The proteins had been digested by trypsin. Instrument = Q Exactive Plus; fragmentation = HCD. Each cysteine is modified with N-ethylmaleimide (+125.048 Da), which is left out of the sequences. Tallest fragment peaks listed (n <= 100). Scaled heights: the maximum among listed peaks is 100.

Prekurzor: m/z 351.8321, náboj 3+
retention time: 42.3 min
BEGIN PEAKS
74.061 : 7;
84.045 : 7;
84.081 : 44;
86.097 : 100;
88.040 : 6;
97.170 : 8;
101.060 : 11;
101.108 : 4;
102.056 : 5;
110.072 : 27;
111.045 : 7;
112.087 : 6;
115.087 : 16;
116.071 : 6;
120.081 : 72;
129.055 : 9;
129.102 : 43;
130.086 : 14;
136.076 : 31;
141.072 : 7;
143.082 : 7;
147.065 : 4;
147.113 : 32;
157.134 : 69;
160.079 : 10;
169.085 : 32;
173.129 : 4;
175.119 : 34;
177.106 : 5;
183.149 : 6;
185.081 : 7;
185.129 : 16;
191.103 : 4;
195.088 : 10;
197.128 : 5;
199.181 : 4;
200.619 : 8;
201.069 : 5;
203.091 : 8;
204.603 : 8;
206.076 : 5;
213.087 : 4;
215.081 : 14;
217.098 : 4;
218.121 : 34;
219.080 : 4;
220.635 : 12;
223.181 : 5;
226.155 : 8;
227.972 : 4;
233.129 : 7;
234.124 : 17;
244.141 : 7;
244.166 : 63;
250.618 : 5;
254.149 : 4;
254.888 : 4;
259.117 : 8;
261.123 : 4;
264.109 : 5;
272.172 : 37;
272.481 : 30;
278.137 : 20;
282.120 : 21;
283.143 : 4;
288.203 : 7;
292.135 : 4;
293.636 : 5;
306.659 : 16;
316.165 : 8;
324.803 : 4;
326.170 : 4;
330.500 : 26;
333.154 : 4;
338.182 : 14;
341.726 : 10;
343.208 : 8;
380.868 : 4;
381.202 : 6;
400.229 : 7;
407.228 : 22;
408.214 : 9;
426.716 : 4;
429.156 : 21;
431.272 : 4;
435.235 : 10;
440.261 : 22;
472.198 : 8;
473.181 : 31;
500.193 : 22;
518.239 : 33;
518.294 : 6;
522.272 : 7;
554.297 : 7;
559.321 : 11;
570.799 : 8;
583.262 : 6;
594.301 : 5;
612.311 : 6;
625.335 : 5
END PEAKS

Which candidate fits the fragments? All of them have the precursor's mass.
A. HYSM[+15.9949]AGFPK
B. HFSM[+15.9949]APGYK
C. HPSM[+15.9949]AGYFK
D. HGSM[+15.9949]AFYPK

Answer D: HGSM[+15.9949]AFYPK. In terms of matched b and y ions, the counts are 3 for A, 2 for B, 2 for C and 11 for D.

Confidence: 99%
Assigned peaks:
74.061  y1(2+)
84.081  imm K-NH3
101.108  imm K
110.072  imm H
120.081  imm F
129.102  y1-H2O
130.086  y1-NH3
136.076  imm Y
147.113  y1
195.088  b2
206.076  b4-H2O(2+)
215.081  b4(2+)
226.155  y2-H2O
244.166  y2
264.109  b3-H2O
282.120  b3
330.500  prec-CH4SO(3+)
407.228  y3
429.156  b4
472.198  a5
500.193  b5
554.297  y4
583.262  b6-CH4SO
625.335  y5